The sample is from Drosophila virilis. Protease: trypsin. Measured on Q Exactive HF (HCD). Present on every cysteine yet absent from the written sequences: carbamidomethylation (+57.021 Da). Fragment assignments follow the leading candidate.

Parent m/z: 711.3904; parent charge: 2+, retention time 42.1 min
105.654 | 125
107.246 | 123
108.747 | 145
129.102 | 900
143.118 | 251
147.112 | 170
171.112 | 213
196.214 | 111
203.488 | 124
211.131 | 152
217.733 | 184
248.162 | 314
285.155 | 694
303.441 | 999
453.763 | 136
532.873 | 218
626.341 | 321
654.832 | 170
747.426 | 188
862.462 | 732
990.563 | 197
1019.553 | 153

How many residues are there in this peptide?
It contains 14 residues.

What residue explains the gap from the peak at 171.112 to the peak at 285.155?
A gap of 114.043 fits asparagine (N), residue mass 114.043.

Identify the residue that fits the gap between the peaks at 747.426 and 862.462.
With a residue mass of 115.027, aspartate (D) matches the gap of 115.036.

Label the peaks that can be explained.
y1: 147.112
y2: 248.162
y8: 747.426
y9: 862.462
y10: 990.563
y12(2+): 626.341
b2: 171.112
b3: 285.155
y1-H2O: 129.102
a2: 143.118

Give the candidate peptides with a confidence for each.
AVNFKDASGGKVTK
Confidence: 99%

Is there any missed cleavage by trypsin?
2 missed: after K5 and K11.

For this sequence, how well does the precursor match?
The computed m/z is 711.3910; the error is therefore -0.8 ppm.

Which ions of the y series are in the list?
y1, y2, y8, y9, y10 and y12.

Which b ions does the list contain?
b2 and b3.